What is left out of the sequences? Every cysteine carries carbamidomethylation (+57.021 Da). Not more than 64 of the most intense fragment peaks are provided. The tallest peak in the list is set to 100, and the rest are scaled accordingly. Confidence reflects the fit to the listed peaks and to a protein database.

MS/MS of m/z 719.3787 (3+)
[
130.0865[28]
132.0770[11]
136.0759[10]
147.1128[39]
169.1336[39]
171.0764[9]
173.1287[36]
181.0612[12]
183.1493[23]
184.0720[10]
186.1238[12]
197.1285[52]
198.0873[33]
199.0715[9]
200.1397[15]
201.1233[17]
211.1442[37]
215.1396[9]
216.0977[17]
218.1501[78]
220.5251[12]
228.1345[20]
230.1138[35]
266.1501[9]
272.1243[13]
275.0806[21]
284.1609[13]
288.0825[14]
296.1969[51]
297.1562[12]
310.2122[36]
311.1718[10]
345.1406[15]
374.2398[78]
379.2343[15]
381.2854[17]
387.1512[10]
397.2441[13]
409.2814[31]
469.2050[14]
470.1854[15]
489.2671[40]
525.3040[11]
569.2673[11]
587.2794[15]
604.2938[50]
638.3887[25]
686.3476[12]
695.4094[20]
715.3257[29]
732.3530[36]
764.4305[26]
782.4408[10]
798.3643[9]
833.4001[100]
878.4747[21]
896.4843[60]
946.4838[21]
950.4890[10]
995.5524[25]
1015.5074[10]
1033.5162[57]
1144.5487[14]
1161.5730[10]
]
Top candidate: IPVVTQGSNVQSLTQDDGVAK
Estimated confidence: near certain
Calculated mass: 2155.1121 Da
Mass error: +1.0 ppm
Explained intensity: 82%
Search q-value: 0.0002
Labelled peaks:
  147.1128 y1+
  218.1501 y2+
  374.2398 y4+
  489.2671 y5+
  604.2938 y6+
  732.3530 y7+
  833.4001 y8+
  946.4838 y9+
  1033.5162 y10+
  1161.5730 y11+
  211.1442 b2+
  310.2122 b3+
  409.2814 b4+
  638.3887 b6+
  695.4094 b7+
  782.4408 b8+
  896.4843 b9+
  995.5524 b10+
  130.0865 y1-NH3+
  200.1397 y2-H2O+
  201.1233 y2-NH3+
  715.3257 y7-NH3+
  1015.5074 y10-H2O+
  1144.5487 y11-NH3+
  764.4305 b8-H2O+
  878.4747 b9-H2O+
  183.1493 a2+
  381.2854 a4+
  169.1336 internal PV-CO
  197.1285 internal PV
  198.0873 internal QS-H2O
  215.1396 internal LT
  216.0977 internal QS
  228.1345 internal VQ
  230.1138 internal TQ
  272.1243 internal DGV
  288.0825 internal DDG
  296.1969 internal PVV
  345.1406 internal TQD
  387.1512 internal DDGV
  397.2441 internal PVVT
  525.3040 internal PVVTQ

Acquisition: Sample source (organism): Equus caballus. Sample conditions: material: synovial fluid; health: healthy; collection: post mortem, abattoir; extract: ProteoMiner low-abundance protein enrichment, on-bead tryptic digest. Peptides were generated by digestion with trypsin. The instrument in this experiment was Q Exactive.